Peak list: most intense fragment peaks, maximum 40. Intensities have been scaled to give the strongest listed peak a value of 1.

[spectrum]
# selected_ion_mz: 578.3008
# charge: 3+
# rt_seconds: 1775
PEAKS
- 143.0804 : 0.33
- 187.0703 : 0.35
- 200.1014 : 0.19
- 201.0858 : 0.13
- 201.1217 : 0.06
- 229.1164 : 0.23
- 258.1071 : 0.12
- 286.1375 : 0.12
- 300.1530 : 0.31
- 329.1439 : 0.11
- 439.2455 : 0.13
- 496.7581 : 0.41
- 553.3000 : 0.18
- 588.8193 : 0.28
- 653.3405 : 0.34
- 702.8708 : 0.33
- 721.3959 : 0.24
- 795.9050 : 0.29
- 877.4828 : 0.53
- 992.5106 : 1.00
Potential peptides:
1) AAGEVEAIDGVTGRYPK: confident
Modifications: none | Elemental formula: C75H121N21O26 | Matched intensity: 100% | Bond coverage: 9 of 16
Ions assigned:
* 143.0804 = b2
* 187.0703 = GE internal
* 200.1014 = b3
* 201.0858 = EA internal
* 201.1217 = VT internal
* 229.1164 = EV internal
* 258.1071 = AGE internal
* 286.1375 = GEV internal
* 300.1530 = VEA internal
* 329.1439 = b4
* 439.2455 = y8++
* 496.7581 = y9++
* 553.3000 = y10++
* 588.8193 = y11++
* 653.3405 = y12++
* 702.8708 = y13++
* 721.3959 = y6
* 795.9050 = y15++
* 877.4828 = y8
* 992.5106 = y9

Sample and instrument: The digest was prepared with trypsin. Recorded on Q Exactive.